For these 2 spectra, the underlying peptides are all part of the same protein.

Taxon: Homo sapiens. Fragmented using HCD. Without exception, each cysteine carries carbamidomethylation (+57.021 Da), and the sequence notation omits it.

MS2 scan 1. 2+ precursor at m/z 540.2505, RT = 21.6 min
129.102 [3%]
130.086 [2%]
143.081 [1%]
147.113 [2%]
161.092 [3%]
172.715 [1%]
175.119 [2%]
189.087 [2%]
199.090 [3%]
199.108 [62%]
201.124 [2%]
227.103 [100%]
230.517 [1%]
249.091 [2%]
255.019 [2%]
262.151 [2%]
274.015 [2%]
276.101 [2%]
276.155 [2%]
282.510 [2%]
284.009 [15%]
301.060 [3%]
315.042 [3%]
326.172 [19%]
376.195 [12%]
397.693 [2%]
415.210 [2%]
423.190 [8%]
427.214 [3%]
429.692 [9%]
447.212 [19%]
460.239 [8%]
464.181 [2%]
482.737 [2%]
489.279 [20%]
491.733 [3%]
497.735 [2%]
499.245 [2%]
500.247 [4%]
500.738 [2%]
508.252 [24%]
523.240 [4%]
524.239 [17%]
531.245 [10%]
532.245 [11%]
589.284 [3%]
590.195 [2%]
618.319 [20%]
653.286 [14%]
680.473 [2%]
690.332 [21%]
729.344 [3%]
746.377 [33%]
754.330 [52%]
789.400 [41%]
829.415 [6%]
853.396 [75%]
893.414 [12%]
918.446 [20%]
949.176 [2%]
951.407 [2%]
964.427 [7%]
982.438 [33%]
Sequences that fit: {"PEVTETM(ox)EK": "confident, 99%"}
Fragment matches:
y1-H2O: 129.102
y1-NH3: 130.086
y1: 147.113
a2: 199.108
int VT: 201.124
b2: 227.103
int TM(ox): 249.091
y2: 276.155
b3: 326.172
y3: 423.190
b4: 427.214
y4-CH4SO: 460.239
y8²⁺: 491.733
prec-CH4SO²⁺: 508.252
y4: 524.239
prec-H2O²⁺: 531.245
y5-CH4SO: 589.284
y5: 653.286
y6-CH4SO: 690.332
y6: 754.330
y7-CH4SO: 789.400
y7: 853.396
y8-CH4SO: 918.446
y8-H2O: 964.427
y8: 982.438

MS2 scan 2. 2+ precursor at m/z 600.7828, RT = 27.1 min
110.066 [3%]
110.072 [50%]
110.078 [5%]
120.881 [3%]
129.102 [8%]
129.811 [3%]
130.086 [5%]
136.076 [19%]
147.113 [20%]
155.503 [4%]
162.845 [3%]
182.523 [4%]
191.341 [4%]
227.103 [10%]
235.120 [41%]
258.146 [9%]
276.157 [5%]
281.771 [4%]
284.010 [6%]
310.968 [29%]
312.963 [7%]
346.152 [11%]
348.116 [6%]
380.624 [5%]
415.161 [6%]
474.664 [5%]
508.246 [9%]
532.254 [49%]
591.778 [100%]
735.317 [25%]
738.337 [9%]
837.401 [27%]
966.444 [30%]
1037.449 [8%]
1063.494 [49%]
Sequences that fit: {"HPEVTETMEK": "confident, 99%"}
Fragment matches:
H immonium: 110.072
y1-H2O: 129.102
y1-NH3: 130.086
y1: 147.113
int PE: 227.103
b2: 235.120
y2-H2O: 258.146
y2: 276.157
b3-H2O: 346.152
y4: 508.246
y9²⁺: 532.254
prec-H2O²⁺: 591.778
y6: 738.337
y7: 837.401
y8: 966.444
y9: 1063.494

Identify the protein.
Ubiquitin-like protein 4A (UBL4A, P11441).

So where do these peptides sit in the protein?
HPEVTETMEK (144-153), PEVTETMEK (145-153).

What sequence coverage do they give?
The peptides include 10 of the 157 residues of the protein (6%).